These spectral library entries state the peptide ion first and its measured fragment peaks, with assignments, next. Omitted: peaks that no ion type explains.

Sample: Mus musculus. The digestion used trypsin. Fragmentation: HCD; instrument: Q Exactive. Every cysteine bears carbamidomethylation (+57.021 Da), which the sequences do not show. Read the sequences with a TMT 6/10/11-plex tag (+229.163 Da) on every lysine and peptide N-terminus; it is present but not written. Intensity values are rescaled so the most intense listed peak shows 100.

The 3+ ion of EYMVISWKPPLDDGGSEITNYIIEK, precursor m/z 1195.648
136.0760 4 Imm-Y
159.0921 2 Imm-W
216.0982 2 int TN
230.1705 100 cleaved tag
308.1974 2 int PPL
326.1711 3 int PLD
331.2182 12 a1
359.2132 29 b1
376.2762 27 y1
379.1622 2 int TNY
423.2245 7 int PPLD
441.1987 2 int PLDD
455.3187 2 int KP
487.3094 2 y2-H2O
494.2818 7 a2
505.3190 18 y2
522.2772 27 b2
538.2520 6 int PPLDD
544.3458 2 int WK
618.4033 16 y3
625.3228 6 a3
631.3771 6 int SWK
653.3175 39 b3
724.3903 6 a4
731.4870 9 y4
744.4615 4 int ISWK
748.4236 21 b8++
752.3862 28 b4
865.4706 15 b5
894.5505 4 y5
934.4927 7 b6-H2O
952.5024 10 b6
959.5343 3 b12++
960.0328 5 b12++ isotope
1008.5973 4 y6
1017.0465 2 b13++
1045.5475 4 b14++
1046.0499 5 b14++ isotope
1109.6454 5 y7
1120.5721 4 b7-H2O
1495.8361 5 b8
1552.8452 3 y12
1553.8451 4 y12 isotope
Estimated probability: 99%

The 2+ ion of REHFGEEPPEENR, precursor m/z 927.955
110.0717 7 Imm-H
112.0875 6 Imm-R-NH3
175.1194 31 y1
230.1705 16 cleaved tag
272.1360 21 y2-NH3
289.1623 70 y2
324.1556 13 int EPP
356.1457 7 int EEP
386.2710 28 b1
418.2052 16 y3
493.2570 12 b6++
498.2876 18 b2-NH3
515.3137 8 b2
567.2424 6 int PPEEN
606.3071 14 b8++
635.3465 20 b3-NH3
724.3257 16 y6-NH3
741.3525 100 y6
870.3959 6 y7
919.4402 38 precursor-NH3++
957.5123 6 a6
968.4798 15 b6-NH3
985.5062 28 b6
1086.5532 24 a7
1097.5201 13 b7-NH3
1114.5477 35 b7
1437.6890 6 b10
Estimated probability: 99%